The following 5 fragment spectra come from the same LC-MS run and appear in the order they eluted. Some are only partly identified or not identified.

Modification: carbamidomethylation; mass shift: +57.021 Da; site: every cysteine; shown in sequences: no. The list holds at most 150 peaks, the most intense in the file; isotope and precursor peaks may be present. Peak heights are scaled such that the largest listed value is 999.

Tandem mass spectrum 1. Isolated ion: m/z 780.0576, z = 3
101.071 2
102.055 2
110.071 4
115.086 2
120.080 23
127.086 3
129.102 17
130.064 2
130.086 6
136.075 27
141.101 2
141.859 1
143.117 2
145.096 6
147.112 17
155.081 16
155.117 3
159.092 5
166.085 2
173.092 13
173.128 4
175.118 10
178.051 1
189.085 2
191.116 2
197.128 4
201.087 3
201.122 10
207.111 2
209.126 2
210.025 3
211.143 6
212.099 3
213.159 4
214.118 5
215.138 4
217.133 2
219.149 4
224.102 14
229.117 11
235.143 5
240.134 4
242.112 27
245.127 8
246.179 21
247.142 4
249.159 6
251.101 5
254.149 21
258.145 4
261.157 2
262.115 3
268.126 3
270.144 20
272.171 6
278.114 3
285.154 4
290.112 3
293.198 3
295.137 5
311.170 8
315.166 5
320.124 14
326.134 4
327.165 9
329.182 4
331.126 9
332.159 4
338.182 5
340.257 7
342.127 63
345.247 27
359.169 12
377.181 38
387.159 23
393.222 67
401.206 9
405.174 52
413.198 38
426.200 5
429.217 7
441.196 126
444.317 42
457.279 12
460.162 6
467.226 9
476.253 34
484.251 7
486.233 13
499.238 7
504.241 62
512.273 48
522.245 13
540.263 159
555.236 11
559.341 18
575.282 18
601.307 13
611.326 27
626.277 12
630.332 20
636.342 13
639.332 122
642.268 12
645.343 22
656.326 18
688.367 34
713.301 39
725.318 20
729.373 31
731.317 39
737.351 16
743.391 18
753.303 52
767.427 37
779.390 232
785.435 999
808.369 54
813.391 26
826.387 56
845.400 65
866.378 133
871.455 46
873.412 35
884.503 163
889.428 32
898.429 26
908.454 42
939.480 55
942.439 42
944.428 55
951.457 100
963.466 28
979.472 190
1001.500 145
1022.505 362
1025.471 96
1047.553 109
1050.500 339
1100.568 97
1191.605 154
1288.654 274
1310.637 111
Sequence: not identified

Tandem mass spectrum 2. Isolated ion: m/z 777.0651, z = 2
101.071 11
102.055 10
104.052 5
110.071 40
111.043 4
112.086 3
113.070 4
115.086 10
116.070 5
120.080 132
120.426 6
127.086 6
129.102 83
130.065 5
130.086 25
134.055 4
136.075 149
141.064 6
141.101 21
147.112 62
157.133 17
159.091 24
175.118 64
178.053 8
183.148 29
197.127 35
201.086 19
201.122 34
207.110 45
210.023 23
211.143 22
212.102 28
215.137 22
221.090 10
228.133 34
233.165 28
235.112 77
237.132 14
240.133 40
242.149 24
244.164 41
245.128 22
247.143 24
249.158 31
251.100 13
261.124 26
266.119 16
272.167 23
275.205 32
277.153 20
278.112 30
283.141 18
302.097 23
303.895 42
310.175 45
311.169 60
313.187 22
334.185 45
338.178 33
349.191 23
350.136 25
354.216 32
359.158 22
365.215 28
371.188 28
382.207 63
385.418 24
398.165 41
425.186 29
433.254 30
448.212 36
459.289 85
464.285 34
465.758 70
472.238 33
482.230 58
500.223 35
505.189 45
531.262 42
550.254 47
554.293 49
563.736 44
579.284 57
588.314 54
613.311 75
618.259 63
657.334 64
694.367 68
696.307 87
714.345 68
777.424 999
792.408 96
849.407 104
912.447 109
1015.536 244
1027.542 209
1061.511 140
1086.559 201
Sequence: none found

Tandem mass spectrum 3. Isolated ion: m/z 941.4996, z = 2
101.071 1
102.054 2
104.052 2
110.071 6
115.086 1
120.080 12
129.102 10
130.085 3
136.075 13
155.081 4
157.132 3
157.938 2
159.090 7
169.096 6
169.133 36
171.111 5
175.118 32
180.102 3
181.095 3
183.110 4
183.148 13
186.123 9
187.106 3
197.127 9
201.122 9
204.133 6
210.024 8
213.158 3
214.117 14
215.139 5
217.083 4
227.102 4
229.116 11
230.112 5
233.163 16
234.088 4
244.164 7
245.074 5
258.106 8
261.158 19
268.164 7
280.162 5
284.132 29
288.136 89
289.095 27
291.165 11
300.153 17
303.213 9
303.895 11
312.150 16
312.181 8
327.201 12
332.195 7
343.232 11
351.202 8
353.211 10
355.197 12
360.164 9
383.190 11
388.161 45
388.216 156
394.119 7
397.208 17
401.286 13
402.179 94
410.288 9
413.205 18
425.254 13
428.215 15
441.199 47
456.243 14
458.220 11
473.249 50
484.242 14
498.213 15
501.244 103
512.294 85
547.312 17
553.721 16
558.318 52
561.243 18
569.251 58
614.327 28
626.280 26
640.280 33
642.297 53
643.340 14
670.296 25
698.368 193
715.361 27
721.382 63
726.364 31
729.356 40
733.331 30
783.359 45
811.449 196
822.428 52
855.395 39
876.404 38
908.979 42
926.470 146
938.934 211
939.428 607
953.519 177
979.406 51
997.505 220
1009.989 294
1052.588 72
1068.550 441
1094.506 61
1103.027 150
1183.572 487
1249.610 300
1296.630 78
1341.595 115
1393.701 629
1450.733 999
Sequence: LFATSIAENITYGLPSGK (55%)
Peaks accounted for: 388.22 is y4; 721.38 is y7; 558.32 is y6; 822.43 is y8; 261.16 is b2; 233.16 is a2; 136.08 is imm. Y; 120.08 is imm. F; 291.17 is y3; 129.10 is y1-H2O; 186.12 is y2-H2O; 332.20 is b3; 204.13 is y2; 130.09 is y1-NH3; 187.11 is y2-NH3; 102.05 is imm. E

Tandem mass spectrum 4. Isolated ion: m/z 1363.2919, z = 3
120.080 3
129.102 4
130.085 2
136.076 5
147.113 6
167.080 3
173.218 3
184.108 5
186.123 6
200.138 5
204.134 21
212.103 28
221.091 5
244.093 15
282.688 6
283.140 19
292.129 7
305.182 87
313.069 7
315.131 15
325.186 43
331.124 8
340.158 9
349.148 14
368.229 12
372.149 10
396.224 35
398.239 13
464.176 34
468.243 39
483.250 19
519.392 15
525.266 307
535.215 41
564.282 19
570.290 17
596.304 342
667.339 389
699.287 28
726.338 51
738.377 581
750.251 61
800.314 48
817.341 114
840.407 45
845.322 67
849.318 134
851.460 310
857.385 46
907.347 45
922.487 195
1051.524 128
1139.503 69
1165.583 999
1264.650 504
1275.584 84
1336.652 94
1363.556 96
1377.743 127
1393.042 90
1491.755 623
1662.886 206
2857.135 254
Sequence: unknown

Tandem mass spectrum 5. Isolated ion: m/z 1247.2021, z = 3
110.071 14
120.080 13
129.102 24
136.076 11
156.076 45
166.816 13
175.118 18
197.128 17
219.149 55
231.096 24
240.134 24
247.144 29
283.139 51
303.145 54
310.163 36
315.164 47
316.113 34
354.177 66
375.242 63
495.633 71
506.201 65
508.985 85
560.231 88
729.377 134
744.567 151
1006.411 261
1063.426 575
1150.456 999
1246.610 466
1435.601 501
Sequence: no confident match

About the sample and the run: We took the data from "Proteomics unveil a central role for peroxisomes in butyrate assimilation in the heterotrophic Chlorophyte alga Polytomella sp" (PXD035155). The analysed material came from Polytomella sp. SAG 198.80. Total cell proteins stacked in 12% SDS-PAGE, in-gel trypsin digestion; nanoLC-MS/MS on Ultimate 3000 RSLCnano with C18 column (80 min gradient) and Q Exactive HF; label-free MS1 quantification. Conditions of this sample: strain: SAG 198.80; material: cells; medium: HAP medium with acetate (1 gC/L); time: exponential growth phase. The proteins were cleaved with trypsin. These spectra were measured on Q Exactive HF.